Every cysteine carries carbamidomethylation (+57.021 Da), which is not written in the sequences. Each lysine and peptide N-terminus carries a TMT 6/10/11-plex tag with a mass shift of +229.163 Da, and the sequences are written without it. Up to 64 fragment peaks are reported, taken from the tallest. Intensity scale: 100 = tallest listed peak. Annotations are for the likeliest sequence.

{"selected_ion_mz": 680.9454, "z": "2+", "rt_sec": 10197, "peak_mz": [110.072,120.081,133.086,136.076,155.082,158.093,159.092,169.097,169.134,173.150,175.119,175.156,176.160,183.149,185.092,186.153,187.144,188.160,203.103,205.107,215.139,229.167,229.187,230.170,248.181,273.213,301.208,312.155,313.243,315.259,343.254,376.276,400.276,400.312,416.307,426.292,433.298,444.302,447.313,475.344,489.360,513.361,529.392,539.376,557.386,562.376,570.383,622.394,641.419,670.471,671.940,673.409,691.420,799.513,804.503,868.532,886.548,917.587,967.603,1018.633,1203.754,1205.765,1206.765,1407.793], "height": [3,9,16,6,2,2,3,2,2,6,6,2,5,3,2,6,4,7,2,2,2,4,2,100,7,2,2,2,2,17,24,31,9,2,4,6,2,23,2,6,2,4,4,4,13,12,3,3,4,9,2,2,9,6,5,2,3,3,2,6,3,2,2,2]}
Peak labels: y1 +K = 376.276 | y2 +V = 475.344 | y3 +S = 562.376 | y4 +E = 691.420 | y5 +I = 804.503 | y6 +I = 917.587 | y7 +T = 1018.633 | b1 +L = 343.254 | b2 +T = 444.302 | b3 +I = 557.386 | b4 +I = 670.471 | b5 +E = 799.513 | b6 +S = 886.548 | y4-H2O = 673.409 | b2-H2O = 426.292 | b3-H2O = 539.376 | b6-H2O = 868.532 | b7-H2O = 967.603 | a1 = 315.259 | a2 = 416.307 | a3 = 529.392 | precursor-H2O(2+) = 671.940 | int TI-CO = 187.144 | int TI = 215.139 | whole tag = 230.170
Best candidate: LTIIESVK
P(correct): 99%
Modified residues: only the fixed ones | Elemental formula: C57[13C]8H115N11[15N]2O17 | Monoisotopic mass: 1359.8743 Da | Mass error: +1.4 ppm | Bond coverage: 7 of 7 | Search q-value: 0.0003 | Measured neutral mass: 1359.876 Da | Stretches of unproven order: none

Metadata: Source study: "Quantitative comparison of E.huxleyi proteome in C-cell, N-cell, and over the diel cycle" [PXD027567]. The sample was sourced from Emiliania huxleyi. The proteins underwent trypsin digestion. Which instrument and fragmentation? Q Exactive HF and HCD.